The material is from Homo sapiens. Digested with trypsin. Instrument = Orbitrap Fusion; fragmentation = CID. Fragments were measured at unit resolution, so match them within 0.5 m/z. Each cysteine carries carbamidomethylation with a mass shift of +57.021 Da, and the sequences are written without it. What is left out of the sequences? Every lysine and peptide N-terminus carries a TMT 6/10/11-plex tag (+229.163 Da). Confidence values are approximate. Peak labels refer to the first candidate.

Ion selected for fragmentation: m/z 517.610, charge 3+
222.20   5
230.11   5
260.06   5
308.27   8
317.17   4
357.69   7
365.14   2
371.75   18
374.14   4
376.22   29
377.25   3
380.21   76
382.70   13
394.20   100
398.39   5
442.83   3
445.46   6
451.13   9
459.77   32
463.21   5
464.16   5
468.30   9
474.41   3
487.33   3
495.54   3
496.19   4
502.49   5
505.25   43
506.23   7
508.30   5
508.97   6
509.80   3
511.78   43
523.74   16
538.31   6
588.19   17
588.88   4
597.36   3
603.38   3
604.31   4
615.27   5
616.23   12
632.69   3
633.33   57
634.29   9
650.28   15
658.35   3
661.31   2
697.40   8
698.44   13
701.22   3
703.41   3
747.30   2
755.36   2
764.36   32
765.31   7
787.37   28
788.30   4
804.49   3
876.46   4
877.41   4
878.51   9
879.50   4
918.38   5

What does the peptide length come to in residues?
8 residues.

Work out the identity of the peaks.
317.17 b1
376.22 y1
377.25 y1 iso1
382.70 y4++
394.20 b4++
451.13 y5++ or b5-H2O++
459.77 b5++
464.16 b2
505.25 y2
506.23 y2 iso1
511.78 prec-H2O+++
523.74 b6++
588.19 b7++
615.27 y3-H2O
616.23 y3-NH3
633.33 y3
634.29 y3 iso1
650.28 b3
764.36 y4
765.31 y4 iso1
787.37 b4
788.30 b4 iso1
918.38 b5

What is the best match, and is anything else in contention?
1. SFWHMQEK	0.99

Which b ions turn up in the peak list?
b1, b2, b3, b4, b5, b6 and b7.

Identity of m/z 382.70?
The signal at m/z 382.70 is annotated y4++: the last 4 residues (MQEK), charge 2+.

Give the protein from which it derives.
Laminin subunit beta-2 (LAMB2, P55268), residues 1230 to 1237.